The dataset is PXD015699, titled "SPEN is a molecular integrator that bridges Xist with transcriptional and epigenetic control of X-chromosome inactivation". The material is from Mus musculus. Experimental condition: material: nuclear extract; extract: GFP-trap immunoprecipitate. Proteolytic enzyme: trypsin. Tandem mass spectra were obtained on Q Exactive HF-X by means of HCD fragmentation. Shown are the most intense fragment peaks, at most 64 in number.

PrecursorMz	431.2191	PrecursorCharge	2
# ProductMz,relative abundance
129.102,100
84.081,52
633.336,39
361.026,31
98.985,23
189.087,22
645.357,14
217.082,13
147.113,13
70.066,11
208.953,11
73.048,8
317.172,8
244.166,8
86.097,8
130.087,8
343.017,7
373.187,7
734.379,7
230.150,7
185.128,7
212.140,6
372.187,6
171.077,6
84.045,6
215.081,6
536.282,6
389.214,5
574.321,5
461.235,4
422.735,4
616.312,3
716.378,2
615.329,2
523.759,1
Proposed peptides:
* SEALQGEK | high, 98%
PTMs: none
Elemental formula: C35H60N10O15
Error: -0.4 ppm
Intensity explained: 53%
Backbone bonds with an ion: 4 of 7
Species: Mus musculus
Order taken from the database: S1-E2, Q5-E7
Peak annotations: y1 147.113 | y4 461.235 | y5 574.321 | y6 645.357 | b2 217.082 | y1-H2O 129.102 | y1-NH3 130.087 | a2 189.087 | imm E-H2O 84.045 | imm K-NH3 84.081 | imm L/I 86.097